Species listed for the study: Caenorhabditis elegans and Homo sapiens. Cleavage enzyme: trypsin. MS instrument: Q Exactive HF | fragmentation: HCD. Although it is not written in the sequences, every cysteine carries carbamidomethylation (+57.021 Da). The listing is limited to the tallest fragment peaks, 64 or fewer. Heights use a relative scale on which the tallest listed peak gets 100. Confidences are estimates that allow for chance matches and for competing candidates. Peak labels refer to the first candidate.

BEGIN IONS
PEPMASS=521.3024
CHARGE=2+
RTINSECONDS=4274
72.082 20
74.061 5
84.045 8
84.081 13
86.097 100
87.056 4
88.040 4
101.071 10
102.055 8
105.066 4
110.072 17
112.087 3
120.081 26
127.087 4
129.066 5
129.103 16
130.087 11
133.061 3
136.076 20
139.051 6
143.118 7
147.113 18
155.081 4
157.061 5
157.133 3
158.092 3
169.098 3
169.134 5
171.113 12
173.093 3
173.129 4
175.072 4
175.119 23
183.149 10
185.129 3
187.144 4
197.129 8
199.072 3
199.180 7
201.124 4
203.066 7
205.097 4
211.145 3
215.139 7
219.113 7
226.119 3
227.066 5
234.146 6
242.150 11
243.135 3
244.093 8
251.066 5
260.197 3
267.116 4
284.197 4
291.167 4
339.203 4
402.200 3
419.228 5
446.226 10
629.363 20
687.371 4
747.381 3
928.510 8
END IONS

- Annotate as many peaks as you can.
  147.113 y1, 234.146 y2, 291.167 y3, 419.228 y4, 629.363 y6, 928.510 y9, 171.113 b2, 284.197 b3, 129.103 y1-H2O, 130.087 y1-NH3, 402.200 y4-NH3, 143.118 a2, 339.203 int(PIQ), 84.045 imm(E-H2O), 84.081 imm(K-NH3), 86.097 imm(L/I), 101.071 imm(Q), 102.055 imm(E)

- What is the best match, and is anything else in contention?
  IGLEPIQGSK
Confidence: near certain
Other candidates: none found

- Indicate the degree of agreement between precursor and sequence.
  The error is +3.5 ppm relative to the theoretical m/z of 521.3006.

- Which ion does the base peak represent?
  m/z 86.097 = imm(L/I); the immonium ion of leucine or isoleucine.

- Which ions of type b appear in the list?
  b2 and b3.